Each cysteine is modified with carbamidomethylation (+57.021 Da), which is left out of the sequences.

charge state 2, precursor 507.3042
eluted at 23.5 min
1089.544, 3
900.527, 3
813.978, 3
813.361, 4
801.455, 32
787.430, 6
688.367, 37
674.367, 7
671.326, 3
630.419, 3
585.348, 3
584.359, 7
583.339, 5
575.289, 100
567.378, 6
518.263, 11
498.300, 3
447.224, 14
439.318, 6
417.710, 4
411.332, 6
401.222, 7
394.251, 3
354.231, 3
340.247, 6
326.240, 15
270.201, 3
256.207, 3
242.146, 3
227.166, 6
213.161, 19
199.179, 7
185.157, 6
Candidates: {"LVIIGAGASGR": 0.99}
Modified residues: none
Elemental formula: C44H80N14O13
Precursor error: -9.0 ppm
Fragment ions: y5 at 447.224, y6 at 518.263, y7 at 575.289, y8 at 688.367, y9 at 801.455, y9^2 at 401.222, y10 at 900.527, b2 at 213.161, b3 at 326.240, b4 at 439.318, b6 at 567.378, y8-NH3 at 671.326, a2 at 185.157, a4 at 411.332, p-H2O^2 at 498.300, IGA internal at 242.146

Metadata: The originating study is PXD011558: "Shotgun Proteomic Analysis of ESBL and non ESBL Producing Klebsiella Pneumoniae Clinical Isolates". Organism: Klebsiella pneumoniae subsp. pneumoniae KP5-1. The digest was prepared with trypsin. Instrument of acquisition: TripleTOF 5600.